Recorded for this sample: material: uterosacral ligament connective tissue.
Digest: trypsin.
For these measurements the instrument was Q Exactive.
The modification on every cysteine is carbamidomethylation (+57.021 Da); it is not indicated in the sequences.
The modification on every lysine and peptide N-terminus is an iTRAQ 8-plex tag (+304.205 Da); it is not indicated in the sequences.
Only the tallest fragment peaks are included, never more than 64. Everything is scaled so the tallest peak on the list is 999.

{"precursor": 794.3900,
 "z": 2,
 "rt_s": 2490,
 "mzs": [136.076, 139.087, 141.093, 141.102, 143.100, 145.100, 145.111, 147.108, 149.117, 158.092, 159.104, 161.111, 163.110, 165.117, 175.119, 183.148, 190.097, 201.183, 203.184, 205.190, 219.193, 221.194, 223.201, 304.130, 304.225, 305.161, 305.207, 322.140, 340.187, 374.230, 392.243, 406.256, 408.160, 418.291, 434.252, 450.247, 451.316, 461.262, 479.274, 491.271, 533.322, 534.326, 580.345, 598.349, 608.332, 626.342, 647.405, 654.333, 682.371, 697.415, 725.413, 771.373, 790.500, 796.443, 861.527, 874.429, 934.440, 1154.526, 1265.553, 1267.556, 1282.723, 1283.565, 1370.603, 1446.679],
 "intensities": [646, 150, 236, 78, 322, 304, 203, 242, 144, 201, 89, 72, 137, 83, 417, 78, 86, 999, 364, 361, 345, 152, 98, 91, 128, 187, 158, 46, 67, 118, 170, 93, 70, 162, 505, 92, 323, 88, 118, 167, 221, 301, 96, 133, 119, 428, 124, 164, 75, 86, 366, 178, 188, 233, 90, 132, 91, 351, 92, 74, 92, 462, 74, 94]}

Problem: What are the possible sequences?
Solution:
1. EGYYGYTGAFR 99%

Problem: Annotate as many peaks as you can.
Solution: [(136.08, "Y immonium"), (158.09, "y1-NH3"), (175.12, "y1"), (304.13, "internal GYT-H2O"), (305.16, "y2-NH3"), (322.14, "internal GYT"), (406.26, "a1"), (434.25, "b1"), (450.25, "y4"), (491.27, "b2"), (626.34, "a3"), (654.33, "b3"), (771.37, "y7"), (874.43, "b5"), (934.44, "y8"), (1154.53, "y10")]